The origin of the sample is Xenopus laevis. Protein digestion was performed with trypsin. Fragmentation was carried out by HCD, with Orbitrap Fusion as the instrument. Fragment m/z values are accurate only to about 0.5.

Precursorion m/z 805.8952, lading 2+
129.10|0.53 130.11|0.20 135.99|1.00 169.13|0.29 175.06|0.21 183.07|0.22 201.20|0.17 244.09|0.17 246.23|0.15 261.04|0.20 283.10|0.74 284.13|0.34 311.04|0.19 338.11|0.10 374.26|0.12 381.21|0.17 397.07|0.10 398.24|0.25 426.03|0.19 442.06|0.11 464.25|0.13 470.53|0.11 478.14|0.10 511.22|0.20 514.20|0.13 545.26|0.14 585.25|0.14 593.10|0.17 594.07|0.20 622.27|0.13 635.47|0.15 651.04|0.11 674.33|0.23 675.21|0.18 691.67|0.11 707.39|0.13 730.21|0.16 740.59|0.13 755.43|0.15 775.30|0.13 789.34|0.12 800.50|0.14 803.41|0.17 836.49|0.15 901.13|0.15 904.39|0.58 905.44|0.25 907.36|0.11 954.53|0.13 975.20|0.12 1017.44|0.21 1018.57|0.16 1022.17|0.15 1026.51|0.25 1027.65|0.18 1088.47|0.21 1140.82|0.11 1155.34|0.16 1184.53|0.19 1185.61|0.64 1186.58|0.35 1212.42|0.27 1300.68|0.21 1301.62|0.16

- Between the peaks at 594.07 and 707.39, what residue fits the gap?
  Observed difference: 113.32. Matching residue: leucine or isoleucine (L/I). Residue mass: 113.08.

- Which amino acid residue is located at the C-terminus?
  K, that is, lysine.

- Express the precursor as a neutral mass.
  1609.776 Da, from (m/z − 1.00728) × 2.

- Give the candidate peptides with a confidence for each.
  #1 YFDPAITEYLHNK - 0.99

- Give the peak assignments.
  a2: 283.10
y10: 1185.61
y7: 904.39
y1-H2O: 129.10
y10 13C: 1186.58
y3 or a3: 398.24
y7 13C: 905.44
y5: 674.33
y8: 1017.44
y9: 1088.47
y11: 1300.68
b5: 594.07
y4: 511.22
y2: 261.04
b3: 426.03
b2: 311.04
y6: 803.41
y2-NH3: 244.09
y11 13C: 1301.62
y8 13C: 1018.57
b6: 707.39
y11^2+: 651.04